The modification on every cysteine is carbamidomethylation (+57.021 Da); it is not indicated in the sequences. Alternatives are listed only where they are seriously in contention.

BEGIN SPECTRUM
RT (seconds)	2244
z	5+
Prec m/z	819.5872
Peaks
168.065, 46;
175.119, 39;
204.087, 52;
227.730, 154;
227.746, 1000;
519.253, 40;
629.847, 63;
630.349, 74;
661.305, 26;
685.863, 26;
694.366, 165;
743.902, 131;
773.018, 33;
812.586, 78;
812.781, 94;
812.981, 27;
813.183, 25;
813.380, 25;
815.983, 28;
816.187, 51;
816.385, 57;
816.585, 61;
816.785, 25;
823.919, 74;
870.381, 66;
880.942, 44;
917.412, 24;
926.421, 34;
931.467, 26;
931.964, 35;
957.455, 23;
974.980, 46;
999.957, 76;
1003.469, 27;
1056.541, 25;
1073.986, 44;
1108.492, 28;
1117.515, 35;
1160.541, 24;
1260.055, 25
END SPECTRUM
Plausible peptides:
1. SPDCTHDNPLETRNITFFSTNCVEGTARGVVVATGDR | 0.90
Theoretical neutral mass: 4092.9018 Da
Intensity explained: 39%
Observed mass: 4092.900 Da
Order taken from the database: S1-N8, P9-T16, G25-V32, A33-D36
Annotation: 694.366 (y14 2+), 743.902 (y15 2+), 999.957 (b17 2+), 630.349 (y13 2+ M+1), 823.919 (y16 2+), 629.847 (y13 2+), 816.585 (parent-NH3 5+ M+2), 816.385 (parent-NH3 5+ M+1), 816.187 (parent-NH3 5+), 974.980 (y19 2+), 880.942 (y17 2+), 519.253 (y5), 175.119 (y1), 931.964 (y18 2+ M+1), 926.421 (b16 2+), 1108.492 (b19-NH3 2+), 815.983 (parent-H2O 5+), 931.467 (y18 2+), 685.863 (y14-NH3 2+), 1056.541 (y29 3+), 816.785 (parent-NH3 5+ M+3), 917.412 (b16-H2O 2+)

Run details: Digestion of the proteins employed trypsin. Fragmented by HCD.